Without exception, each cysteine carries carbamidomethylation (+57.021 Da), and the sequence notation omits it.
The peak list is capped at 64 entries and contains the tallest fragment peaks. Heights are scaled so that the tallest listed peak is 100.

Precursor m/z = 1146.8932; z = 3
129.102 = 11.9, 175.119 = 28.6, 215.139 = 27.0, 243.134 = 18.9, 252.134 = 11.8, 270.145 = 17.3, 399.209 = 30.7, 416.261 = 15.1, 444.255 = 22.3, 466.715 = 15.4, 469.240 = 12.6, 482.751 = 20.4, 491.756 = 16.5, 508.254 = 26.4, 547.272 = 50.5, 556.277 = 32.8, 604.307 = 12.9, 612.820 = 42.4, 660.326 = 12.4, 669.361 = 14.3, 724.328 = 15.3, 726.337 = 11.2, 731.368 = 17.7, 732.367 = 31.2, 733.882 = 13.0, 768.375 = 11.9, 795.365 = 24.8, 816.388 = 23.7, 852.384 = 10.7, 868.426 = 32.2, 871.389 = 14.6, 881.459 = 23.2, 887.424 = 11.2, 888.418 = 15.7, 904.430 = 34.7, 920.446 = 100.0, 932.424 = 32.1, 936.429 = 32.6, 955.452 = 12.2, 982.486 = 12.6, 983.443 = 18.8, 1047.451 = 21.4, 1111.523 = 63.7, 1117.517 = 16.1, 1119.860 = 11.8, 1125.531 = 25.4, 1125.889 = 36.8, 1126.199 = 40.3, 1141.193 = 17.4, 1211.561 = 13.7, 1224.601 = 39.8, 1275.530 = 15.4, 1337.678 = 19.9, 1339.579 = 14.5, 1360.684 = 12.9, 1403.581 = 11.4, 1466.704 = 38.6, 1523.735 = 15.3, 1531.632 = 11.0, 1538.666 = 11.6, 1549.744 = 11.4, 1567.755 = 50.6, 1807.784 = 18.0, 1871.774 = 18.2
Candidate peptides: {"RNQPGNTLTEILETPATAQQEVDHATDM(ox)VSR": "confident"}
Modifications: oxidation on M28
Monoisotopic mass: 3437.6481 Da
Error: +2.8 ppm
Explained intensity: 44%
Cleavages seen: 16 of 30
Species: Homo sapiens
Measured neutral mass: 3437.658 Da
Peaks accounted for:
b10-H2O^2: 547.272
b11^2: 612.820
y17-CH4SO^2: 904.430
b10^2: 556.277
y17^2: 936.429
y8-CH4SO: 868.426
y8: 932.424
b3: 399.209
y1: 175.119
y4: 508.254
y7: 795.365
b8: 881.459
y4-CH4SO: 444.255
y9: 1047.451
b9-H2O^2: 482.751
y7-CH4SO: 731.368
int. TPA: 270.145
b9^2: 491.756
y8^2: 466.715
y6: 724.328
b12^2: 669.361
y11-CH4SO: 1211.561
b13^2: 733.882
b11-NH3^2: 604.307
int. PATAQ: 469.240
y6-CH4SO: 660.326
b7: 768.375
int. TPA-H2O: 252.134
y15^2: 852.384

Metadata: organism=Homo sapiens. The sample: clinical group: histologically normal; time: fetal; material: liver; extract: basic reversed-phase peptide fractionation; method: basic reversed-phase fractionation, LTQ Orbitrap Elite; fraction: 07. Frag. method: HCD.